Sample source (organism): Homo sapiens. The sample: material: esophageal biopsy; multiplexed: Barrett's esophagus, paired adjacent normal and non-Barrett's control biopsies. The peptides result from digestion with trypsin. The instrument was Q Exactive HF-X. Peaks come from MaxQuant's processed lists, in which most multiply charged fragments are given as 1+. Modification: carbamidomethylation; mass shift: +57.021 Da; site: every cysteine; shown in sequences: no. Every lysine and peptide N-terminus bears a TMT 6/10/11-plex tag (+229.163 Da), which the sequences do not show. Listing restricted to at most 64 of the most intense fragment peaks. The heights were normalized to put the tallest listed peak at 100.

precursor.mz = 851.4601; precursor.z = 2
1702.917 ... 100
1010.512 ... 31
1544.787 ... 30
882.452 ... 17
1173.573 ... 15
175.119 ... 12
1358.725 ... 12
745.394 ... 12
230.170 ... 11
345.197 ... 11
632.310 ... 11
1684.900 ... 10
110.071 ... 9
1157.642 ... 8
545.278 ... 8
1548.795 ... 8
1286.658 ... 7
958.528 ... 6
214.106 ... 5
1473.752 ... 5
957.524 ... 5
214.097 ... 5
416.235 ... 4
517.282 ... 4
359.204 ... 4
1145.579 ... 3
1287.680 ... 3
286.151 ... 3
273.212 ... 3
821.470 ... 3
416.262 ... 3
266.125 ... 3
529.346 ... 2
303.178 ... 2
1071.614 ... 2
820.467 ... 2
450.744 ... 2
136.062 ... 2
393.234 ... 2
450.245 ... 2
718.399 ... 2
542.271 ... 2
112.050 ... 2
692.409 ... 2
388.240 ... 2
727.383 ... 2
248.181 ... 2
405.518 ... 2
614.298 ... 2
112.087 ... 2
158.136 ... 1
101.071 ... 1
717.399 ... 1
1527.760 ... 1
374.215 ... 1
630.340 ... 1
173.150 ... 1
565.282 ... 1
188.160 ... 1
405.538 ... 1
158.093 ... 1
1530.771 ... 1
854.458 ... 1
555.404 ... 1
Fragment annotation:
101.071: imm Q
110.071: imm H
112.087: imm R-NH3
158.093: y1-NH3+
175.119: y1+
230.170: whole tag
266.125: internal-HQ
286.151: y2-NH3+
303.178: y2+
345.197: b1+
388.240: a2+
416.235: b2+
416.262: y3+
517.282: a3+
529.346: y4+
542.271: internal-IHQY
545.278: b3+
614.298: b4-H2O+
632.310: b4+
692.409: y5+
717.399: a5+
727.383: b5-H2O+
745.394: b5+
820.467: y6+
854.458: a6+
882.452: b6+
957.524: y7+
1010.512: b7+
1145.579: a8+
1157.642: y9+
1173.573: b8+
1286.658: b9+
Sequences that fit:
1. DAESIHQYLLQR, near certain
Modified residues: only the fixed ones
Share of listed intensity explained: 47%
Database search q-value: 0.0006
From protein: Puromycin-sensitive aminopeptidase (NPEPPS, P55786)
Protein positions: 901-912
Observed mass: 1700.906 Da